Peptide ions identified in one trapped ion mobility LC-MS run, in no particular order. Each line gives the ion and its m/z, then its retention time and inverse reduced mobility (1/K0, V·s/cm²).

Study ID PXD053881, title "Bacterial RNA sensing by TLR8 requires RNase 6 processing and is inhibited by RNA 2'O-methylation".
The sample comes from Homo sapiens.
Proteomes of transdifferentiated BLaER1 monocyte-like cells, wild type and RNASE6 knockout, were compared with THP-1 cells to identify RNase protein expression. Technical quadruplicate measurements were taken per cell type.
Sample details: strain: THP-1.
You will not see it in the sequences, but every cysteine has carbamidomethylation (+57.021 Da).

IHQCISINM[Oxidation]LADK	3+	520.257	48.8	0.769
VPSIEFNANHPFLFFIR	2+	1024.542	87.3	1.256
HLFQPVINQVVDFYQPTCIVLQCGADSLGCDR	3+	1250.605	89.3	1.118
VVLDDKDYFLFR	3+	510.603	71.2	0.823
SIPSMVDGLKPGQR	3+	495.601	43.5	0.828
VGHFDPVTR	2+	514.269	13.8	0.831
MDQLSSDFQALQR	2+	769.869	61.9	1.010
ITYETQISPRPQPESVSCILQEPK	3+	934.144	65.4	1.098
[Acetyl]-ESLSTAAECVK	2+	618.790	28.8	0.887
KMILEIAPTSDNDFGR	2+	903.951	60.0	1.103
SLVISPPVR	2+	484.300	43.6	0.820
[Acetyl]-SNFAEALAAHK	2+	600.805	41.4	0.934
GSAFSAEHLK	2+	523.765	12.8	0.883
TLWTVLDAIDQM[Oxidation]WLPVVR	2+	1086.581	95.3	1.224
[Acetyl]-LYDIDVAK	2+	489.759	57.7	0.870
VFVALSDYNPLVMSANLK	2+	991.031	86.6	1.235